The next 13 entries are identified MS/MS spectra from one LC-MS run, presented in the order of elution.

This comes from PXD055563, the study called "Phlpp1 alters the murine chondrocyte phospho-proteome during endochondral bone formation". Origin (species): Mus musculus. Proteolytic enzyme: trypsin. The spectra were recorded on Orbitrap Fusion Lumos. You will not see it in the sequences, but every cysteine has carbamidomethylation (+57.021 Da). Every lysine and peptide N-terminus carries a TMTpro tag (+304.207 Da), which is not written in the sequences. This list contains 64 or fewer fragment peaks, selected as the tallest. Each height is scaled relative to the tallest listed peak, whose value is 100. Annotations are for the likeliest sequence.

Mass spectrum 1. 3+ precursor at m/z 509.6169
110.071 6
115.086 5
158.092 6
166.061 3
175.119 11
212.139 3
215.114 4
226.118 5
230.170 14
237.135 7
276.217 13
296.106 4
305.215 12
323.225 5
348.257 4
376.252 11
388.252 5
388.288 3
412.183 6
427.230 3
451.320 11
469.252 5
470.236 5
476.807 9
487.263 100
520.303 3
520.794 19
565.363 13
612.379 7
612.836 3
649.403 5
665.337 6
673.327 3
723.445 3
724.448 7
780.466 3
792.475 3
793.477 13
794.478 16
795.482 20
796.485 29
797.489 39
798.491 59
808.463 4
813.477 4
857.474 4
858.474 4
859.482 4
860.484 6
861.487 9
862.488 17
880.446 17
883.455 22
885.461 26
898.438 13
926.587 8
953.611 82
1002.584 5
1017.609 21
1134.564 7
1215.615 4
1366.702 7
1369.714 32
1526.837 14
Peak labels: y1 = 175.119, y5 = 487.263, y7 = 673.327, y9 = 898.438, b1 = 376.252, b7^2 = 520.794, b9^2 = 612.836, y1-NH3 = 158.092, y2-NH3 = 215.114, y5-H2O = 469.252, y5-NH3 = 470.236, y11-NH3 = 1134.564, b3-NH3 = 612.379, a1 = 348.257, precursor = 1526.837, int PQAD = 412.183, int PRPQAD = 665.337, tag ion = 305.215
Ranked matches:
* APRPQADPSAGR, probability 0.99

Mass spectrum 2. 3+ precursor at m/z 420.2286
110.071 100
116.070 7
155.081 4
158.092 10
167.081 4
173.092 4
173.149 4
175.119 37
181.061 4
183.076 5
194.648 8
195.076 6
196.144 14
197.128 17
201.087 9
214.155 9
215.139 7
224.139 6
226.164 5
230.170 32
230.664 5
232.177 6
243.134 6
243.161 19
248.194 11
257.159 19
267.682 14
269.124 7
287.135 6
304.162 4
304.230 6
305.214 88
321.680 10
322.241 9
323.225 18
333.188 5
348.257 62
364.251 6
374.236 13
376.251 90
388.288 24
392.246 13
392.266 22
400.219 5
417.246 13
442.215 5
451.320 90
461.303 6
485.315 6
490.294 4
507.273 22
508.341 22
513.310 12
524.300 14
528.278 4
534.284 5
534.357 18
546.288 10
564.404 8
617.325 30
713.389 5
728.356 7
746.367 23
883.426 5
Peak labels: y1 = 175.119, y2 = 304.162, y3 = 417.246, y4 = 546.288, y5 = 617.325, y6 = 746.367, y7 = 883.426, y7^2 = 442.215, b1 = 376.251, b2 = 513.310, b2^2 = 257.159, b3^2 = 321.680, b4 = 713.389, y1-NH3 = 158.092, y2-NH3 = 287.135, y3-NH3 = 400.219, y4-H2O = 528.278, y6-H2O = 728.356, a1 = 348.257, a2 = 485.315, int EA-CO = 173.092, int EA-H2O = 183.076, int EA = 201.087, int EL-CO = 215.139, int EL = 243.134, H immonium = 110.071, tag ion = 305.214
Ranked matches:
* AHEAELER, probability 0.99

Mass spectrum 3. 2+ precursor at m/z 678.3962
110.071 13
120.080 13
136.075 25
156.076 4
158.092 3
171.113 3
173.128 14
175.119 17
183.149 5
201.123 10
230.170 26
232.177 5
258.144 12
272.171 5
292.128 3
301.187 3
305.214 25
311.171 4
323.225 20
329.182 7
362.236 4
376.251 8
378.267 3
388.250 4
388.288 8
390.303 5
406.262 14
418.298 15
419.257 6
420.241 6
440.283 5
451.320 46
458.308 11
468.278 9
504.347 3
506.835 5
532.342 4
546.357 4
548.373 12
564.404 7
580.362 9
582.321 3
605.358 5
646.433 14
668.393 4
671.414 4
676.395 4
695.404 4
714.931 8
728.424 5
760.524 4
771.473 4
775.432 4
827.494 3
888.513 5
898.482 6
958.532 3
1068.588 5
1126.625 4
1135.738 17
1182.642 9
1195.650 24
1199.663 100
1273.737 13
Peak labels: y1 = 175.119, y4 = 458.308, y7 = 775.432, y8 = 888.513, b1 = 468.278, b3 = 668.393, b5 = 898.482, b7 = 1068.588, y1-NH3 = 158.092, a1 = 440.283, Y immonium = 136.075, tag ion = 305.214
Ranked matches:
* YISTELGIR, probability 0.90

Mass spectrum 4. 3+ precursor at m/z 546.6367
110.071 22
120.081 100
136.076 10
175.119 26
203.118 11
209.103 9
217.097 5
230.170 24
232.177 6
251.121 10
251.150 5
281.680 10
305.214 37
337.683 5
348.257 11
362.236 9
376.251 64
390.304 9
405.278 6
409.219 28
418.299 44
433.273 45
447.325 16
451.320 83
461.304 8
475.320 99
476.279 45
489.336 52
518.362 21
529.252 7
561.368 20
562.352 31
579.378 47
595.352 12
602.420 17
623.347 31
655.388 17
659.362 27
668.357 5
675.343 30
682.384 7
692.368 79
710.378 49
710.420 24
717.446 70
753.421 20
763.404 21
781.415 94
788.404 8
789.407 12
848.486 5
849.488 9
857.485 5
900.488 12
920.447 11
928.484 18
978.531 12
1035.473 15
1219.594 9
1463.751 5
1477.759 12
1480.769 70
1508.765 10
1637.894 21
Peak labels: y1 = 451.320, y2 = 579.378, y3 = 710.420, y4 = 857.485, b1 = 362.236, b2 = 476.279, b3 = 623.347, b4 = 710.378, b5 = 781.415, b6 = 928.484, y2-H2O = 561.368, y2-NH3 = 562.352, y2-NH3^2 = 281.680, b4-H2O = 692.368, b5-H2O = 763.404, a3 = 595.352, a4 = 682.384, a5 = 753.421, a6 = 900.488, precursor = 1637.894, F immonium = 120.081, tag ion = 305.214
Ranked matches:
* GNFSAFMQK, probability 0.99
Looks chimeric with: LALDMEIHAYR (3+, m/z 545.97): y1 = 175.119, y3 = 409.219, b2 = 489.336, b3 = 602.420, y5 = 659.362, b4 = 717.446, y6 = 788.404, b5 = 848.486

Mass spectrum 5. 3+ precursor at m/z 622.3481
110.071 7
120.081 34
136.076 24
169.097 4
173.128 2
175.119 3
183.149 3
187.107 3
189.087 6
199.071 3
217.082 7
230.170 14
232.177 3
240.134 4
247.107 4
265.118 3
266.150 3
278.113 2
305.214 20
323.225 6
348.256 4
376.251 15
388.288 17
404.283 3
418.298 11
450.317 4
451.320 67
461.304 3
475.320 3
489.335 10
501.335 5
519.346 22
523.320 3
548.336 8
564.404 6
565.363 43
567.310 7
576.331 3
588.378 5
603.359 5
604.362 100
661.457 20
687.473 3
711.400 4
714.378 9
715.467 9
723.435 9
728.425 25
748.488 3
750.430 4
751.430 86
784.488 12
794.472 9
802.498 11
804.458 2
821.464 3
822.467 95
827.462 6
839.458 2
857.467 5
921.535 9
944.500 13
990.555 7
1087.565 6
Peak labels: y1 = 451.320, y2 = 565.363, y3 = 728.425, y4 = 857.467, y5 = 944.500, b1 = 376.251, b2 = 489.335, b3 = 604.362, b4 = 751.430, b5 = 822.467, b6 = 921.535, y2-NH3 = 548.336, y3-NH3 = 711.400, y4-H2O = 839.458, b5-H2O = 804.458, b7-H2O = 990.555, a1 = 348.256, a4 = 723.435, a5 = 794.472, int VS-H2O = 169.097, int VS = 187.107, int SE-CO = 189.087, int SE-H2O = 199.071, int SE = 217.082, int YN = 278.113, F immonium = 120.081, Y immonium = 136.076, tag ion = 305.214
Ranked matches:
* ALDFAVSEYNK, probability 0.99
Looks chimeric with: LTPVSLSNSPIK (3+, m/z 622.05): b2 = 519.346, y2 = 564.404, y3 = 661.457, b4 = 715.467, y4 = 748.488, b5 = 802.498

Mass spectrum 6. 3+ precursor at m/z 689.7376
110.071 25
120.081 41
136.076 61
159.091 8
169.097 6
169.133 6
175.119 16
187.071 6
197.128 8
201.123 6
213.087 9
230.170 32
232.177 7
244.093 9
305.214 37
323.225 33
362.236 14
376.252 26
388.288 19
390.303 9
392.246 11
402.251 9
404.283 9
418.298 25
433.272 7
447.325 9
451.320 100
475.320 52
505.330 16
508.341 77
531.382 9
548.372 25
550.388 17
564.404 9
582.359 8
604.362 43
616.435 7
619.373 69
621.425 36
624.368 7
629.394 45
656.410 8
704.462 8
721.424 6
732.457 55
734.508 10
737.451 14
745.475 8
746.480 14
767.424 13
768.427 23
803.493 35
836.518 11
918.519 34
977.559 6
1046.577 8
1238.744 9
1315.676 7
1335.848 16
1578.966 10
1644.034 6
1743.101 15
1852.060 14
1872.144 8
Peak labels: y1 = 451.320, y2 = 508.341, y3 = 621.425, y4 = 734.508, b1 = 392.246, b2 = 505.330, b3 = 619.373, b4 = 732.457, b5 = 803.493, b6 = 918.519, b7 = 1046.577, b10-H2O = 1315.676, a4 = 704.462, tag ion = 305.214
Ranked matches:
* SLNIADQEGTLLGK, probability 0.99

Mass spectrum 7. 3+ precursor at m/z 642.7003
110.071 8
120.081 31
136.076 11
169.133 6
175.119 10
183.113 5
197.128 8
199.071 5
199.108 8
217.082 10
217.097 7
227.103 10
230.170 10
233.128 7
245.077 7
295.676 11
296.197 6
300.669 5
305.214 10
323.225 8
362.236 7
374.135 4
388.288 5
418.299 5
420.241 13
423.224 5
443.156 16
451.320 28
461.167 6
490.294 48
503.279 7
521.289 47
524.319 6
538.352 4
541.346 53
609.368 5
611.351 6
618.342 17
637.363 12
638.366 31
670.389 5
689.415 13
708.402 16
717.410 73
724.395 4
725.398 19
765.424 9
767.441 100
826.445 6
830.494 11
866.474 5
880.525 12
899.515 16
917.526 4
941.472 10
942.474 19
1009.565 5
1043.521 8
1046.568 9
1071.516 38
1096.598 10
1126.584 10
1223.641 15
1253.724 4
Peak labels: y1 = 175.119, y5 = 541.346, y6 = 670.389, y7 = 767.441, y8 = 880.525, y9 = 1009.565, y10 = 1096.598, b1 = 420.241, b2 = 521.289, b3 = 618.342, b4 = 717.410, b5 = 830.494, b6 = 917.526, b7 = 1046.568, y5-NH3 = 524.319, b2-H2O = 503.279, b6-H2O = 899.515, a4 = 689.415, int PV-CO = 169.133, int PV = 197.128, int SE-H2O = 199.071, int TP = 199.108, int SE = 217.082, int PE = 227.103, int PVV = 296.197, int PEPV = 423.224, tag ion = 305.214
Ranked matches:
* DTPVLSELPEPVVAR, probability 0.99

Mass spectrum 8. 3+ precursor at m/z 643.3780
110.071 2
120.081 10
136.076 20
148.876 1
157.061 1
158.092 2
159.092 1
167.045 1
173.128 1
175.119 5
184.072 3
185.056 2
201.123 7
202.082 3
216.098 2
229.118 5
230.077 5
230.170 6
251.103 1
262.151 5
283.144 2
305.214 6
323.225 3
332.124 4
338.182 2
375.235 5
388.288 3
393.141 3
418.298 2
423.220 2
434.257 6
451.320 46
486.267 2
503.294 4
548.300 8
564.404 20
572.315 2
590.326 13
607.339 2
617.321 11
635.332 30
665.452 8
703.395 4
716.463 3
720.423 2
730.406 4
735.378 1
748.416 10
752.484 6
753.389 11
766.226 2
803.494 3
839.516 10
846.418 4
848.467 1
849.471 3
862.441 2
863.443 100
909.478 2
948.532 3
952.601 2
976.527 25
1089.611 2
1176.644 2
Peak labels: y1 = 451.320, y2 = 564.404, y3 = 665.452, y4 = 752.484, y5 = 839.516, y6 = 952.601, b1 = 434.257, b2 = 548.300, b3 = 635.332, b4 = 748.416, b5 = 863.443, b6 = 976.527, b7 = 1089.611, b8 = 1176.644, b3-H2O = 617.321, b4-H2O = 730.406, b5-NH3 = 846.418, a3 = 607.339, a4 = 720.423, a6 = 948.532, int SI-CO = 173.128, int NS-H2O = 184.072, int SI = 201.123, int NS = 202.082, int ID = 229.118, tag ion = 305.214
Ranked matches:
* ENSIDILSSTIK, probability 0.99

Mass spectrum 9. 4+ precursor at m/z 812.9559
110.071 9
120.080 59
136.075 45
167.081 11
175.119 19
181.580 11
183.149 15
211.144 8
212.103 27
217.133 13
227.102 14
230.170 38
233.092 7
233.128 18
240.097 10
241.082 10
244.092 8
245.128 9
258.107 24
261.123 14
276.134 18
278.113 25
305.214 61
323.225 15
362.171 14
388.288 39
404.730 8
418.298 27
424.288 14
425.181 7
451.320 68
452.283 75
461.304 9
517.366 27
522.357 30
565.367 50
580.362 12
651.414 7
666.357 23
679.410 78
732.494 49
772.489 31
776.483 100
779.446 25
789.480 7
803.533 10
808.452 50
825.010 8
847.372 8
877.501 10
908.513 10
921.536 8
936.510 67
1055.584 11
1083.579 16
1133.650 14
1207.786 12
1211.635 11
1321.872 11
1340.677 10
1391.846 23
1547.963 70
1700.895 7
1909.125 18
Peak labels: y1 = 451.320, y2 = 580.362, y4 = 776.483, y6 = 1321.872, y8 = 1547.963, y9^2 = 825.010, y11 = 1909.125, b1 = 452.283, b2 = 565.367, b3 = 679.410, b4 = 808.452, b5 = 936.510, b6 = 1083.579, b7 = 1211.635, b8 = 1340.677, a1 = 424.288, a3 = 651.414, a5 = 908.513, a6 = 1055.584, int EP = 227.102, int PY-CO = 233.128, int EQ-H2O = 240.097, int NE = 244.092, int EQ = 258.107, int PY = 261.123, int QF = 276.134, int PYT = 362.171, int PELK = 772.489, F immonium = 120.080, Y immonium = 136.075, tag ion = 305.214
Ranked matches:
* FLNEQFQEPYTPELKPVEK, probability 0.99

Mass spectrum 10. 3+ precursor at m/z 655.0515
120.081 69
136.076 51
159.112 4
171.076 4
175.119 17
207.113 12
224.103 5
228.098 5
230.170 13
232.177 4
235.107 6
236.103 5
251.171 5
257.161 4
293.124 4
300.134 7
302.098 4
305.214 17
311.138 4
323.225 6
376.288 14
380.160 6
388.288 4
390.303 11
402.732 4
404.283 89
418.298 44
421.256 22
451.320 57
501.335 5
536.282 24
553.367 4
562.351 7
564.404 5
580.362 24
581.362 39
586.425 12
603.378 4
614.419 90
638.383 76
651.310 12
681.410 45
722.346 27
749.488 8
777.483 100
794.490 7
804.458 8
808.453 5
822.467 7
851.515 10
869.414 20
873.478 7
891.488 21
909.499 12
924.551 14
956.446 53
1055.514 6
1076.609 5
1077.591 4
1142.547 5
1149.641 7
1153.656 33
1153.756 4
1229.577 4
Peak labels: y1 = 451.320, y2 = 580.362, y3 = 681.410, y4 = 794.490, y5 = 851.515, b1 = 404.283, b2 = 501.335, b3 = 614.419, b4 = 777.483, b5 = 924.551, y2-H2O = 562.351, a1 = 376.288, a3 = 586.425, a4 = 749.488, int FS-CO = 207.113, int FS = 235.107, int YF = 311.138, F immonium = 120.081, Y immonium = 136.076, tag ion = 305.214
Ranked matches:
* VPIYFSTGLTEK, probability 0.99

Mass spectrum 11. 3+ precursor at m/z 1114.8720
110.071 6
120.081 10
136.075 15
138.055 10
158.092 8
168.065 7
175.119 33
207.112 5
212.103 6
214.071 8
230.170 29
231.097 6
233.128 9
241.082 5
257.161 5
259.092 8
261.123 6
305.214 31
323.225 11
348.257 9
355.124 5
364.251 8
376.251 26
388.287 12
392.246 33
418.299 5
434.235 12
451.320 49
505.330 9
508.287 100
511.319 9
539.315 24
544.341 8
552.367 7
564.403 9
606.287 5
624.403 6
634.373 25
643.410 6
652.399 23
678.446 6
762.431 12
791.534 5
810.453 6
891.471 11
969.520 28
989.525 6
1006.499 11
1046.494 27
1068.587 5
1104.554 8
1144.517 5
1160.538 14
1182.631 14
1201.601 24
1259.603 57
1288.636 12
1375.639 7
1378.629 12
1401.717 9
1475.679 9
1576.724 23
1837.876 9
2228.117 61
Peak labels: y1 = 175.119, y4 = 434.235, y9 = 989.525, y10 = 1104.554, y11 = 1201.601, y12 = 1288.636, y13 = 1401.717, b1 = 392.246, b2 = 505.330, b3 = 634.373, b4 = 762.431, b5 = 891.471, b6 = 1006.499, b9 = 1378.629, y1-NH3 = 158.092, y21-NH3^2 = 1160.538, a1 = 364.251, F immonium = 120.081, tag ion = 305.214
Ranked matches:
* SLEQEDQEDITSFDLSPDDEVLVTASR, probability 0.99

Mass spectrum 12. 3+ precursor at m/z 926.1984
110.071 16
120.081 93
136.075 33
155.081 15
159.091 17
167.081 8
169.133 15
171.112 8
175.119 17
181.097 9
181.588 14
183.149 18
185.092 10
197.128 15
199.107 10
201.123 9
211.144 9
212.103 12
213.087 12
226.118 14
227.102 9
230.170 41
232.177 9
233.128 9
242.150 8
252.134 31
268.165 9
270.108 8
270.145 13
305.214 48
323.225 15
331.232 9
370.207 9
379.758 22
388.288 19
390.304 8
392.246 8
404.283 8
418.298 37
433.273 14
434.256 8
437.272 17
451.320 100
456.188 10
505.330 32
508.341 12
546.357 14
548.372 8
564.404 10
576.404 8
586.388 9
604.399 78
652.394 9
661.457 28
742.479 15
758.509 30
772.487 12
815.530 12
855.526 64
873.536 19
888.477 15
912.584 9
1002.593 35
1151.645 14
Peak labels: y1 = 451.320, y2 = 564.404, y3 = 661.457, y3^2 = 331.232, y4 = 758.509, y4^2 = 379.758, y5 = 815.530, y6 = 912.584, b1 = 418.298, b2 = 505.330, b3 = 604.399, b5 = 772.487, b6 = 873.536, b8 = 1151.645, b3-H2O = 586.388, b6-H2O = 855.526, b7-H2O = 1002.593, a1 = 390.304, a3 = 576.404, int GP = 155.081, int VP-CO = 169.133, int PI-CO = 183.149, int VP = 197.128, int SL = 201.123, int PI = 211.144, int GPG = 212.103, int PGP = 252.134, int VPA = 268.165, int PAT = 270.145, F immonium = 120.081, tag ion = 305.214
Ranked matches:
* LSVPATFMLVSLDEGPGPPIK, probability 0.99

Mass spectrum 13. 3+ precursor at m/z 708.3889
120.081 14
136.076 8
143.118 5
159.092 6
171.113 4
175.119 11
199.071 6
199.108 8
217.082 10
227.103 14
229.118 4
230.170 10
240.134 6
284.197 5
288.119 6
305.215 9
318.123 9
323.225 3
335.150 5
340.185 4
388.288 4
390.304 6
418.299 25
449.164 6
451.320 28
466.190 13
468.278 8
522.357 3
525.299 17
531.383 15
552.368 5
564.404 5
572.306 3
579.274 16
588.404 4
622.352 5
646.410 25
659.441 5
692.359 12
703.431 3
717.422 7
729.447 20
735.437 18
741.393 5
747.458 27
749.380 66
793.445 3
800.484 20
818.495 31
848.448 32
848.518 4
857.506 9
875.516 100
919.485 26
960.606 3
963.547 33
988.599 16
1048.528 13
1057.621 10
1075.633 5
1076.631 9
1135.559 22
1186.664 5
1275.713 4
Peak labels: y1 = 175.119, y2 = 335.150, y3 = 466.190, y4 = 579.274, y5 = 692.359, y6 = 749.380, y7 = 848.448, y8 = 919.485, y9 = 1048.528, y10 = 1135.559, b1 = 418.299, b2 = 531.383, b3 = 646.410, b4 = 747.458, b5 = 818.495, b6 = 875.516, b7 = 988.599, b8 = 1075.633, b10 = 1275.713, y2-NH3 = 318.123, y3-NH3 = 449.164, b4-H2O = 729.447, b5-H2O = 800.484, b6-H2O = 857.506, b8-H2O = 1057.621, b9-H2O = 1186.664, a1 = 390.304, a7 = 960.606, int GL-CO = 143.118, int GL = 171.113, int DT-H2O = 199.071, int DT = 217.082, int ID = 229.118, int GLL = 284.197, int DTA = 288.119, tag ion = 305.215
Ranked matches:
* IIDTAGLSEAVGLLMCR, probability 0.99